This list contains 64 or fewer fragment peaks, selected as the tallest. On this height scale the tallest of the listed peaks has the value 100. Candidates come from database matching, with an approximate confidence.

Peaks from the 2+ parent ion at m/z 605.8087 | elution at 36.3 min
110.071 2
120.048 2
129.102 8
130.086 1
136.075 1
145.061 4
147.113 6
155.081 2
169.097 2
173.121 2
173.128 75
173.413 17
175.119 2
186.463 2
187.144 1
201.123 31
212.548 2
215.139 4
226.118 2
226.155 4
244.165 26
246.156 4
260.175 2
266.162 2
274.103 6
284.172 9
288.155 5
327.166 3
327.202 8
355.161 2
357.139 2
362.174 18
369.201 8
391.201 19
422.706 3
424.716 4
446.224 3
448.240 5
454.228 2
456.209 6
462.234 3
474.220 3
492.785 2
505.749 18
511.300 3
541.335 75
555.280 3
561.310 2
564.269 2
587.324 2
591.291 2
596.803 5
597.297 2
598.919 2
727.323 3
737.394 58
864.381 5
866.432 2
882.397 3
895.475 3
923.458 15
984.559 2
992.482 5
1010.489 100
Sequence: TVSGEPEQVHK (0.99)
Modified residues: none
Explained intensity: 63%
Protein: RNA-binding protein Nova-2 (NOVA2, Q9UNW9)
Residues: 181-191
Organism: Homo sapiens
Cleavage: one end was not made by the enzyme
Fragment assignments: 110.071 = Imm-H, 129.102 = y1-H2O, 130.086 = y1-NH3, 145.061 = internal SG, 147.113 = y1, 173.128 = a2, 201.123 = b2, 266.162 = y2-H2O, 274.103 = internal SGE, 284.172 = y2, 288.155 = b3, 327.166 = b4-H2O, 355.161 = internal PEQ, 369.201 = y6^2, 424.716 = y7-H2O^2, 446.224 = a5, 454.228 = internal PEQV, 456.209 = b5-H2O, 462.234 = y8^2, 474.220 = b5, 505.749 = y9^2, 511.300 = y4, 555.280 = y10^2, 591.291 = internal PEQVH, 596.803 = precursor-H2O^2, 597.297 = precursor-NH3^2, 737.394 = y6, 866.432 = y7, 923.458 = y8, 992.482 = y9-H2O, 1010.489 = y9

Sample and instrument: Species: Homo sapiens. For digestion, trypsin was used. The peptide ions were fragmented by HCD; the mass spectrometer was Orbitrap Fusion.